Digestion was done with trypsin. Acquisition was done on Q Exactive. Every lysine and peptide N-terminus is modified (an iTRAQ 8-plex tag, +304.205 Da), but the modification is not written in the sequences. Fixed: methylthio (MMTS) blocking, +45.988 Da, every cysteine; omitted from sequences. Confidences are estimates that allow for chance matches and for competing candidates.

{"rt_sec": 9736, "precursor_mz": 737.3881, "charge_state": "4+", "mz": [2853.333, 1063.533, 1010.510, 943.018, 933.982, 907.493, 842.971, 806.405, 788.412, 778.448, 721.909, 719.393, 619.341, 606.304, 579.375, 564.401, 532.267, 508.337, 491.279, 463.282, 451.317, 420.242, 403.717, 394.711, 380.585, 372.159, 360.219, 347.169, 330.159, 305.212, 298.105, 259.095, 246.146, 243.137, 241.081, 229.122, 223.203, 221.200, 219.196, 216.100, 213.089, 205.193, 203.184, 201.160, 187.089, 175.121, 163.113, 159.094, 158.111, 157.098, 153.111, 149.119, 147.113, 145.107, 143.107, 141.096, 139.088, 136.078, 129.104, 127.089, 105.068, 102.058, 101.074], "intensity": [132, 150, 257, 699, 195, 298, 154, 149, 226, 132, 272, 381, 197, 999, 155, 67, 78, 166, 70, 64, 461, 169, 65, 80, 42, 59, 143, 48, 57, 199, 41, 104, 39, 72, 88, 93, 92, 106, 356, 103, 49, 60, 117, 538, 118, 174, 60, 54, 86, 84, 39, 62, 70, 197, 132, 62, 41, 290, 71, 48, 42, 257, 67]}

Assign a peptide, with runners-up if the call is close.
1) DADISQEAQEIKDYITTLER	high, 90%

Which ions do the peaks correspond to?
175.121: y1, 619.341: y5, 1010.510: y8, 721.909: y9++, 778.448: y10++, 842.971: y11++, 420.242: b1, 491.279: b2, 606.304: b3, 719.393: b4, 806.405: b5, 1063.533: b7, 788.412: b5-H2O, 463.282: a2, 136.078: imm(Y), 305.212: whole tag